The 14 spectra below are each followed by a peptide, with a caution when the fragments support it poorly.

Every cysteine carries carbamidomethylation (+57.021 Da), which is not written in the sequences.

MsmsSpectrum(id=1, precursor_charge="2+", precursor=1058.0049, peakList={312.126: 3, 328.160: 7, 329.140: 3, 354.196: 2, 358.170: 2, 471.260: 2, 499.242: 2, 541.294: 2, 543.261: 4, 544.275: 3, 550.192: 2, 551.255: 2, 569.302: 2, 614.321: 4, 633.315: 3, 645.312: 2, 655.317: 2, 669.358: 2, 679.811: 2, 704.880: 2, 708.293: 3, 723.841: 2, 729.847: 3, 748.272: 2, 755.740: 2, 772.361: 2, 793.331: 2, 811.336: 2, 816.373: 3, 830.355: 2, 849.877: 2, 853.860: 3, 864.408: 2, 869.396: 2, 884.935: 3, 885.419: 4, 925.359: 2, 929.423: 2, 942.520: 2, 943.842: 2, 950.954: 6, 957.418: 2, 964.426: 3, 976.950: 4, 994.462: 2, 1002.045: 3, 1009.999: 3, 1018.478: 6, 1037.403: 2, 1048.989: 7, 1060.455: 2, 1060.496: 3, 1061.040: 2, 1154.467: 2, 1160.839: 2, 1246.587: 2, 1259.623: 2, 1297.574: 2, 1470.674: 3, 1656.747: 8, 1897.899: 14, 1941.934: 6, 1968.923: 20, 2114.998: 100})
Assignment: KLEGDASDFHEQIADLQAQ - likely, 75%; something unlisted - long shot, 25%
Precursor neutral mass: 2113.995 Da
Annotated peaks: 2114.998 -> p | 1968.923 -> b18 | 1897.899 -> b17 | 1656.747 -> b15 | 1048.989 -> p-H2O^2 | 328.160 -> y3-H2O | 614.321 -> b6 | 885.419 -> b16^2 | 816.373 -> b8 | 1470.674 -> b13 | 329.140 -> y3-NH3 | 645.312 -> y6 | 354.196 -> b3-NH3

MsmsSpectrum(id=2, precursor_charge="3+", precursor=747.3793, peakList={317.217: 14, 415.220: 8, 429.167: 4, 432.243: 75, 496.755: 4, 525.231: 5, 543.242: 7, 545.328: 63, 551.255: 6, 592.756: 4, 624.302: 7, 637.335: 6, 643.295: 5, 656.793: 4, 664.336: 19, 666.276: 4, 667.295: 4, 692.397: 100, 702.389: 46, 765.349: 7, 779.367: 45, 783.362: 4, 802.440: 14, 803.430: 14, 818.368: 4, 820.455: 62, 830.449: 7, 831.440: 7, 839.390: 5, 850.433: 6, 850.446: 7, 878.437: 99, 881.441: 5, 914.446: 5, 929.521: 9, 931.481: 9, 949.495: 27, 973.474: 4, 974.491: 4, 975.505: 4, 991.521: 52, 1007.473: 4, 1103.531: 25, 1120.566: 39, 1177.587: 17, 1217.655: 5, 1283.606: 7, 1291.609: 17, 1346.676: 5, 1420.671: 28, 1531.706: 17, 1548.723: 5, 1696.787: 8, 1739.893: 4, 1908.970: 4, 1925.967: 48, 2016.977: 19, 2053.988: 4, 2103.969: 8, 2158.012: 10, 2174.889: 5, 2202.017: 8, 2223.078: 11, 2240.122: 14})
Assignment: no confident match
Precursor neutral mass: 2239.116 Da

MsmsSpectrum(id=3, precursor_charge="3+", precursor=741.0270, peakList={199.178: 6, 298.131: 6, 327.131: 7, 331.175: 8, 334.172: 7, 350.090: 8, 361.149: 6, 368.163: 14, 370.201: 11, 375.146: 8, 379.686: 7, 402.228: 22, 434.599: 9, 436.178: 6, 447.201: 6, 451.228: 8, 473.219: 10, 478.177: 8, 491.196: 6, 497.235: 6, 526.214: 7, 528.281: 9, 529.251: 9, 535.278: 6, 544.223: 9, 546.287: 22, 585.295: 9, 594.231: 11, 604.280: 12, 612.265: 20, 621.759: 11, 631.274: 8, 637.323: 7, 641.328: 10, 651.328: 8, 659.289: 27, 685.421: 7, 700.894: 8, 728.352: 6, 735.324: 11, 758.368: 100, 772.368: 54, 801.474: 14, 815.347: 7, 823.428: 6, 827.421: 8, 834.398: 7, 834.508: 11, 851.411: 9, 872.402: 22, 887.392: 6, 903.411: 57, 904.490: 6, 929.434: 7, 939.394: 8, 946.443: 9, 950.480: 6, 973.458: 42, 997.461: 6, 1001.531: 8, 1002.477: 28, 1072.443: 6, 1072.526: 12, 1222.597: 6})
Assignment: PAMPFDLMVFVTNPDGSPASK - near certain, 99%
Mass error: -0.2 ppm; Organism: Mus musculus; Precursor neutral mass: 2220.059 Da; Order not shown by the fragments: P1-D6, P14-D15, G16-K21
Annotated peaks: 758.368 -> y8 | 903.411 -> b8 | 772.368 -> b7 | 973.458 -> y10 | 1002.477 -> b9 | 659.289 -> b6 | 872.402 -> y9 | 546.287 -> y6 | 604.280 -> internal PFDLM | 1072.526 -> y11 | 528.281 -> y6-H2O | 651.328 -> y13-NH3^2 | 327.131 -> internal NPD | 379.686 -> y8^2 | 491.196 -> internal MPFD

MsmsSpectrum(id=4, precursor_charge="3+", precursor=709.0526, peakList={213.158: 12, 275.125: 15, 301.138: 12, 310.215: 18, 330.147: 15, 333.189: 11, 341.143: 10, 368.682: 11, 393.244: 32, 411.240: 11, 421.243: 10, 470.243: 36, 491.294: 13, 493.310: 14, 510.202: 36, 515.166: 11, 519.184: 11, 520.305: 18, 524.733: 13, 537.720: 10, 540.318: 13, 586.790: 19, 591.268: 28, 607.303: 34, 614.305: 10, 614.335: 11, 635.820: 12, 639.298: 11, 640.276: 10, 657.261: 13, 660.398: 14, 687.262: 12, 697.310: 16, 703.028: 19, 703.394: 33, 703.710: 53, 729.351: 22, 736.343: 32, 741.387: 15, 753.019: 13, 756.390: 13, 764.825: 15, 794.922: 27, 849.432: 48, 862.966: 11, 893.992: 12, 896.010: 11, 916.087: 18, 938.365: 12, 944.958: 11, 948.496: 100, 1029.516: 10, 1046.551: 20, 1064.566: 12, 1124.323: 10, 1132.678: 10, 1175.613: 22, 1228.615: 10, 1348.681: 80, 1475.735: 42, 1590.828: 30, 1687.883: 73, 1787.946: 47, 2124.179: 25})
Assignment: QPLVVLQGN(deam)NIVLEHHASR - toss-up, 60%; QPLVVLQ(deam)GNNIVLEHHASR - long shot, 25%; QPLVVLQGNN(deam)IVLEHHASR - long shot, 10%
Same sequence; the site is what is uncertain.
Organism: Mus musculus; Precursor neutral mass: 2124.136 Da
Annotated peaks for the first candidate: 948.496 -> y8 | 1687.883 -> y15 | 849.432 -> y7 | 1475.735 -> y13 | 470.243 -> y4 | 607.303 -> y5 | 736.343 -> y6 | 794.922 -> y14^2 | 1175.613 -> y10 | 1046.551 -> b10-H2O | 520.305 -> b5-NH3 | 1064.566 -> b10 | 893.992 -> y16^2 | 368.682 -> y6^2 | 333.189 -> y3 | 421.243 -> b4-NH3

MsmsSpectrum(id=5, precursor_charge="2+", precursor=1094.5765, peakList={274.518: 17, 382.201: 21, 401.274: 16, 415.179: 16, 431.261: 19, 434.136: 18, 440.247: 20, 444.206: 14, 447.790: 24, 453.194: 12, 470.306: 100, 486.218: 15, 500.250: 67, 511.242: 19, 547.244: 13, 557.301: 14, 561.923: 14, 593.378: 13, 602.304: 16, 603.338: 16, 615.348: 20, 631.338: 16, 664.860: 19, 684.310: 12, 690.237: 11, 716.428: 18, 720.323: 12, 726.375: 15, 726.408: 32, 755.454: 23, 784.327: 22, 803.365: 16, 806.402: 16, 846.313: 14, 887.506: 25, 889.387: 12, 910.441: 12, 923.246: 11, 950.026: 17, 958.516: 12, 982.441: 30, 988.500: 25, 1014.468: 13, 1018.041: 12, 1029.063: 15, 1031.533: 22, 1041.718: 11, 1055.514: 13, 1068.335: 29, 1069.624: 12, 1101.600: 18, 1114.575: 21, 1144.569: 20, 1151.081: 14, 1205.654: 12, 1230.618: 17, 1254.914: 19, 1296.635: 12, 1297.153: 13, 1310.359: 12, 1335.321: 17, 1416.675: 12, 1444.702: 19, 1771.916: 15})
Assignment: TLW(ox)TILDVTDQMWVPVVR - toss-up, 40%; something unlisted - toss-up, 60%
Precursor neutral mass: 2187.138 Da
Annotated peaks: 470.306 -> y4 | 500.250 -> b4-H2O | 726.408 -> b6-H2O | 755.454 -> y6 | 1444.702 -> y12 | 1230.618 -> y10 | 631.338 -> b5 | 1771.916 -> y15 | 444.206 -> internal VTDQ | 958.516 -> b8 | 1416.675 -> b12-NH3

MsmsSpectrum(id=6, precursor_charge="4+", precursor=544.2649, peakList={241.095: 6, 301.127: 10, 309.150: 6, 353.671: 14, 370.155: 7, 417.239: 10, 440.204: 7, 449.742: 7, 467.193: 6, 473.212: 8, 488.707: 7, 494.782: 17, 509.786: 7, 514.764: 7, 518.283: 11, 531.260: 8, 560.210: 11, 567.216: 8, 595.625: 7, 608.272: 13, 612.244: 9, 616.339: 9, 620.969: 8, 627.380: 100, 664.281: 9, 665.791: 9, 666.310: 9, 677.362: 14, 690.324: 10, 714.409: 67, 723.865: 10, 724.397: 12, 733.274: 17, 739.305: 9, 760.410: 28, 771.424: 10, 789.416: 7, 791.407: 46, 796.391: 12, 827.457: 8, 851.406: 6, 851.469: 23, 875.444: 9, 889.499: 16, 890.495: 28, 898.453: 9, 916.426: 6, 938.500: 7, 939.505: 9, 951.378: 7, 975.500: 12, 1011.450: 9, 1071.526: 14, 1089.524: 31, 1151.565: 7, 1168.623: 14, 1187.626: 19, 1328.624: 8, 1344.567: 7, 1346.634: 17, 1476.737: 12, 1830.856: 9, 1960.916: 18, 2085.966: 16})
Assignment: AQQWADKCTFSHSPIELR - very likely, 90%
Mass error: -3.2 ppm; Organism: Mus musculus; Precursor neutral mass: 2173.030 Da; Specificity: one end was not made by the enzyme; Order not shown by the fragments: A1-K7, C8-F10, P14-I15, E16-R18
Annotated peaks: 627.380 -> y5 | 714.409 -> y6 | 851.469 -> y7 | 1346.634 -> y11 | 2085.966 -> y17-NH3 | 417.239 -> y3 | 1328.624 -> y11-H2O | 473.212 -> internal TFSH | 938.500 -> y8

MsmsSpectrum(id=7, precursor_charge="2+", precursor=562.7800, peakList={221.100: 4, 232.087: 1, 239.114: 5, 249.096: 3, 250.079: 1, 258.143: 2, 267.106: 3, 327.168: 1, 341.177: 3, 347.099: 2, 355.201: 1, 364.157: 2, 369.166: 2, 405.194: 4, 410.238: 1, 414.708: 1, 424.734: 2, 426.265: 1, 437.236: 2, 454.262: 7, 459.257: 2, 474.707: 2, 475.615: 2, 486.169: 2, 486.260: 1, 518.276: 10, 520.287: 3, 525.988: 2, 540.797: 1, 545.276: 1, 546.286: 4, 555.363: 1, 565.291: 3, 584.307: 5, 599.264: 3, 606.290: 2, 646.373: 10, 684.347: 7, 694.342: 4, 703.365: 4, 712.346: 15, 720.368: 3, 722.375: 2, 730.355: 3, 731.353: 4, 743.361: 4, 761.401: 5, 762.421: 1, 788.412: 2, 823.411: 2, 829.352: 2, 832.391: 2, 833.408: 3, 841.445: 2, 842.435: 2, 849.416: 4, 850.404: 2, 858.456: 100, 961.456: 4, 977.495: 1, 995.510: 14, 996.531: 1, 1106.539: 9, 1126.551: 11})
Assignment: EHPDKLEEK - near certain, 99%
Mass error: -4.9 ppm; Organism: Escherichia coli; Precursor neutral mass: 1123.545 Da; Specificity: one end was not made by the enzyme; Order not shown by the fragments: E8-K9
Annotated peaks: 858.456 -> y7 | 712.346 -> internal PDKLEE | 995.510 -> y8 | 518.276 -> y4 | 646.373 -> y5 | 454.262 -> internal PDKL | 761.401 -> y6 | 239.114 -> a2 | 849.416 -> b7 | 405.194 -> y3 | 720.368 -> b6 | 249.096 -> b2-H2O | 267.106 -> b2 | 841.445 -> y7-NH3 | 258.143 -> y2-H2O | 832.391 -> b7-NH3 | 364.157 -> b3 | 977.495 -> y8-H2O

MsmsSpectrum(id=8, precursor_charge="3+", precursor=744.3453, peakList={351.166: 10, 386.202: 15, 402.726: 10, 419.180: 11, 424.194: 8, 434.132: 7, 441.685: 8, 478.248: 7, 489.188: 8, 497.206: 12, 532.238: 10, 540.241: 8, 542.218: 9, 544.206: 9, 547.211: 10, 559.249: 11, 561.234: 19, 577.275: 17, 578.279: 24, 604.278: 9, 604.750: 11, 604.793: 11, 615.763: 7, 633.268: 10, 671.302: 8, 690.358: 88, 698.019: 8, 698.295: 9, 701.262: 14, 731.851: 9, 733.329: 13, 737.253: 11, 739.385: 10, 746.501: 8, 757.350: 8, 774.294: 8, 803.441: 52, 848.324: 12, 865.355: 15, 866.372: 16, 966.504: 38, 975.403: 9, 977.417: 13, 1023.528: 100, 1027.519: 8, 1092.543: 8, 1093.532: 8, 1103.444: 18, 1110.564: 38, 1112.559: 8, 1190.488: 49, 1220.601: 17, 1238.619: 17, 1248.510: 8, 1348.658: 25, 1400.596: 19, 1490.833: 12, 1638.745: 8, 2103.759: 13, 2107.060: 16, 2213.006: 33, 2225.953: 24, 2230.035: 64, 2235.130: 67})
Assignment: QKEN(deam)GCFQQSGYLLNNAMK - very likely, 95%
Mass error: -0.3 ppm; Organism: Mus musculus; Precursor neutral mass: 2230.014 Da; Order not shown by the fragments: Q1-E3, N4-F7, N15-K19
Annotated peaks: 1023.528 -> y9 | 690.358 -> y6 | 803.441 -> y7 | 1190.488 -> b10-H2O | 1110.564 -> y10 | 966.504 -> y8 | 1348.658 -> y12-H2O | 561.234 -> b9^2 | 1103.444 -> b9-H2O | 1238.619 -> y11 | 577.275 -> y5 | 1220.601 -> y11-H2O | 386.202 -> b3 | 865.355 -> b7 | 701.262 -> b6-NH3 | 497.206 -> b8^2 | 848.324 -> b7-NH3 | 604.750 -> b10^2 | 633.268 -> b11^2 | 975.403 -> b8-H2O | 1092.543 -> y10-H2O | 540.241 -> b5-H2O | 1093.532 -> y10-NH3

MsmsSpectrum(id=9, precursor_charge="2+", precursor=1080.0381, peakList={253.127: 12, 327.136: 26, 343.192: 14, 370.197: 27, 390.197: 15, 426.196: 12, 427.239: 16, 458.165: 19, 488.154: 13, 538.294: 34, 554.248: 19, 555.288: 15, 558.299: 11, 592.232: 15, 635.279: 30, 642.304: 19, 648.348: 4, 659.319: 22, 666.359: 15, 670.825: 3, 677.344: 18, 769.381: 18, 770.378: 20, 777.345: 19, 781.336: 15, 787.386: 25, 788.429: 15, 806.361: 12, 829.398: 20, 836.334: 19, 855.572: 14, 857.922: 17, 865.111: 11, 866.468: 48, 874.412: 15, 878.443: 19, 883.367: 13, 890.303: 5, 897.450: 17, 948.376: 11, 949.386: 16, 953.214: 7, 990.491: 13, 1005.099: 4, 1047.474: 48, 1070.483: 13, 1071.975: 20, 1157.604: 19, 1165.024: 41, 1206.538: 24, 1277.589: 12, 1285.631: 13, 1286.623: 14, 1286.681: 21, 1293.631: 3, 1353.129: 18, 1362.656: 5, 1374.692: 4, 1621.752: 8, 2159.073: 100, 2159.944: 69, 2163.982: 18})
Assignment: QSQTLTQSQYQSIQLATPH - likely, 80%; something unlisted - long shot, 20%
Precursor neutral mass: 2158.062 Da
Annotated peaks: 866.468 -> y8 | 538.294 -> y5 | 327.136 -> b3-NH3 | 787.386 -> b7 | 659.319 -> b6 | 770.378 -> b7-NH3 | 642.304 -> b6-NH3 | 1157.604 -> y10 | 769.381 -> b7-H2O | 857.922 -> y15^2 | 666.359 -> y6 | 874.412 -> b8 | 343.192 -> internal QTL | 1285.631 -> y11 | 253.127 -> y2 | 558.299 -> b5 | 1621.752 -> b14 | 1362.656 -> b12-H2O | 648.348 -> y6-H2O | 1293.631 -> b11

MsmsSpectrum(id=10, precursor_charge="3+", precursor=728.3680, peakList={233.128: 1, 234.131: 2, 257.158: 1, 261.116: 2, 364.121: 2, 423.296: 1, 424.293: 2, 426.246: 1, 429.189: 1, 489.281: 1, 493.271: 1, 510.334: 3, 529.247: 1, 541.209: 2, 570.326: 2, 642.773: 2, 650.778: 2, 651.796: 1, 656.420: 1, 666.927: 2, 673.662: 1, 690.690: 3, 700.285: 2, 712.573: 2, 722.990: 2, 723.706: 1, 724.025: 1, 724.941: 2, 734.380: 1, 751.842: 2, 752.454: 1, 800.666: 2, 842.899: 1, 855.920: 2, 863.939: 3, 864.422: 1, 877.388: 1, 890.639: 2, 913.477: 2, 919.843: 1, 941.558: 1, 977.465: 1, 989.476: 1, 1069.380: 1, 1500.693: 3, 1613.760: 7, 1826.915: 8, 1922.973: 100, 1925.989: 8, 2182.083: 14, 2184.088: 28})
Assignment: PYPVILSLENHCSLEQQR - very likely, 85%; something unlisted - long shot, 15%
Mass error: -0.9 ppm; Organism: Mus musculus; Precursor neutral mass: 2182.082 Da; Specificity: one end was not made by the enzyme; Order not shown by the fragments: P1-Y2, S7-L8, E9-N10, H11-R18
Annotated peaks: 1922.973 -> y16 | 1613.760 -> y13 | 1500.693 -> y12 | 863.939 -> y14^2 | 570.326 -> b5 | 650.778 -> y10^2 | 913.477 -> y15^2 | 529.247 -> y8^2 | 233.128 -> a2 | 423.296 -> internal PVIL

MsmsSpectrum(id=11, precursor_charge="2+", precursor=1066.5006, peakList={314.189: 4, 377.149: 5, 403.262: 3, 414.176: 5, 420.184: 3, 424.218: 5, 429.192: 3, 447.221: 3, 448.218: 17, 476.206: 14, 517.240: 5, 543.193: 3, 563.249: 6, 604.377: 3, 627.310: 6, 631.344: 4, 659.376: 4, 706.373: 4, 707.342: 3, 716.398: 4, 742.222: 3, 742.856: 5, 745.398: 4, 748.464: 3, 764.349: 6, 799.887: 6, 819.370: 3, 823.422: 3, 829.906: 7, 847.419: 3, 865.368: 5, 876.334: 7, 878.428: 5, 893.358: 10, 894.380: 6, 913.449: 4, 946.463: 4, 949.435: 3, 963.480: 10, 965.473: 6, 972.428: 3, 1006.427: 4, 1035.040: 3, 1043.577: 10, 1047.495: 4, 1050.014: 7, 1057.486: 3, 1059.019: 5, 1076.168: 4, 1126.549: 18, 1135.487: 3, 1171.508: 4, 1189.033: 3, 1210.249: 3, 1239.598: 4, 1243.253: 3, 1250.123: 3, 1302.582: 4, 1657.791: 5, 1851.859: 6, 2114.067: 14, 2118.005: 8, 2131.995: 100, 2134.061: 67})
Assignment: FDNVSSNEIYSMDQELLK - very likely, 90%
Mass error: +4.1 ppm; Organism: Mus musculus; Precursor neutral mass: 2130.987 Da; Specificity: one end was not made by the enzyme; Order not shown by the fragments: F1-N3, S6-E8, S11-M12, D13-K18
Annotated peaks: 2131.995 -> p | 1126.549 -> y9 | 448.218 -> a4 | 476.206 -> b4 | 963.480 -> y8 | 893.358 -> b8 | 876.334 -> b8-NH3 | 1851.859 -> y16-H2O | 563.249 -> b5 | 878.428 -> y15^2 | 377.149 -> b3 | 865.368 -> a8 | 745.398 -> y6 | 946.463 -> y8-NH3 | 1057.486 -> p-H2O^2

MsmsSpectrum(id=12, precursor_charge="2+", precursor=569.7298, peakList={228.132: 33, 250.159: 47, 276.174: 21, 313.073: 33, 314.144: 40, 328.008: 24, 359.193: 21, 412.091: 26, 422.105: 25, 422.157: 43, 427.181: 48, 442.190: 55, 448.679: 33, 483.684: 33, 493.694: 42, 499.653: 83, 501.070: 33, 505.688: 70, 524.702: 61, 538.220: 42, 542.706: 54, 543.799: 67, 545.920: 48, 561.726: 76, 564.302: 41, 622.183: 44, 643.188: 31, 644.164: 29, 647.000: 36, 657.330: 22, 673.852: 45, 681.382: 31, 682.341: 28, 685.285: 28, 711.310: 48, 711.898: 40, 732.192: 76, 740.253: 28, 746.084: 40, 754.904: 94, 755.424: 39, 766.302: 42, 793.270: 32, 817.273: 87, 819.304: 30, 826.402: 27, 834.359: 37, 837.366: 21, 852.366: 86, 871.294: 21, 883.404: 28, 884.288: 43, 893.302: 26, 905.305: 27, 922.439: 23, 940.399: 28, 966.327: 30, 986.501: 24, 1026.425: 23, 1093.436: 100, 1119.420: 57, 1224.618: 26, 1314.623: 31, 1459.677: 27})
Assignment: EDKMCEGNR - long shot, 35%; something unlisted - likely, 65%
Precursor neutral mass: 1137.445 Da
Annotated peaks: 766.302 -> y6 | 793.270 -> b6

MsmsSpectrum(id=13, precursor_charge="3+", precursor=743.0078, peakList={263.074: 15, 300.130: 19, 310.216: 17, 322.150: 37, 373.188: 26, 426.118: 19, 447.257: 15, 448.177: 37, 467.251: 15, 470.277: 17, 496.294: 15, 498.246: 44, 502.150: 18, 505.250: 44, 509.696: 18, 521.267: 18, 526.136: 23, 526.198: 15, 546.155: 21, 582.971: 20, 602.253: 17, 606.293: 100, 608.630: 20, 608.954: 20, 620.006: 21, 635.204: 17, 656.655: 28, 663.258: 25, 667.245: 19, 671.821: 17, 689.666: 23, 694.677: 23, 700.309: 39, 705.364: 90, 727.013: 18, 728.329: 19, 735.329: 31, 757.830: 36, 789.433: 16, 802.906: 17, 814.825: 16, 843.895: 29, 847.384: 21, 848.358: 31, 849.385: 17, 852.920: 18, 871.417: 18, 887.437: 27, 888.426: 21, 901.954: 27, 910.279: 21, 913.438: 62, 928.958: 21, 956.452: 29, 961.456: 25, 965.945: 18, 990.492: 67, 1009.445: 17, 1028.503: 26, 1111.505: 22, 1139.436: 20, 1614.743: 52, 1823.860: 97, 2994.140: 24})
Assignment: GDSGSPLVCGDAVEGVVTWGSR and a sodium ion in place of a proton (+21.982 Da), position not fixed by the fragments - toss-up, 40%; something unlisted - toss-up, 60%
Precursor neutral mass: 2226.002 Da
Annotated peaks: 606.293 -> y5 | 1823.860 -> y17 | 705.364 -> y6 | 990.492 -> y9 | 505.250 -> y4 | 757.830 -> y14^2 | 373.188 -> internal LVC

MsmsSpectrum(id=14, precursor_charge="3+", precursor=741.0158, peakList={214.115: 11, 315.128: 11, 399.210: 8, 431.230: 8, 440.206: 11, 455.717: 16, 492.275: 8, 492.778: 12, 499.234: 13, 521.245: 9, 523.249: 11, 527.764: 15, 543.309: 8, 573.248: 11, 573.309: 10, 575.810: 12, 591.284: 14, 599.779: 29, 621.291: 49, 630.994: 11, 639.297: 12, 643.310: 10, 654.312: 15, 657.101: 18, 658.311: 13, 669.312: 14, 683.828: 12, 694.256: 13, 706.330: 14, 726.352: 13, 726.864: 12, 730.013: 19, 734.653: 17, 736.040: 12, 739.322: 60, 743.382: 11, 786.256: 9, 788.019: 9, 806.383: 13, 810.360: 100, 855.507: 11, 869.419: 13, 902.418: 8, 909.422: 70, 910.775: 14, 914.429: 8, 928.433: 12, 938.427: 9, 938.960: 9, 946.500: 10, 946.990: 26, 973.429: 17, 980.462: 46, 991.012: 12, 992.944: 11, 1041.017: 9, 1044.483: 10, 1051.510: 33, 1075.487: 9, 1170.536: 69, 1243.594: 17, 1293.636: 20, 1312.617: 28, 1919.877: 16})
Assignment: SIFHCPTQAQAAVAQCFER - very likely, 90%
Mass error: +2.3 ppm; Organism: Mus musculus; Precursor neutral mass: 2220.026 Da; Specificity: one end was not made by the enzyme; Order not shown by the fragments: S1-Q10, Q15-R19
Annotated peaks: 810.360 -> y6 | 909.422 -> y7 | 1170.536 -> b10 | 739.322 -> y5 | 621.291 -> b11^2 | 980.462 -> y8 | 1051.510 -> y9 | 1312.617 -> b12 | 706.330 -> b13^2 | 928.433 -> y16-H2O^2

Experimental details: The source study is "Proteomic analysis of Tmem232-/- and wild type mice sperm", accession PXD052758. Species: Mus musculus. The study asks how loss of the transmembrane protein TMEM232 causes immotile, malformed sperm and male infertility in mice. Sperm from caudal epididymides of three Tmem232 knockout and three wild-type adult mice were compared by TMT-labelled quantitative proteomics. Protease used: trypsin. Spectra from timsTOF Pro. Charge deconvolution was applied to those fragments whose charge was readable.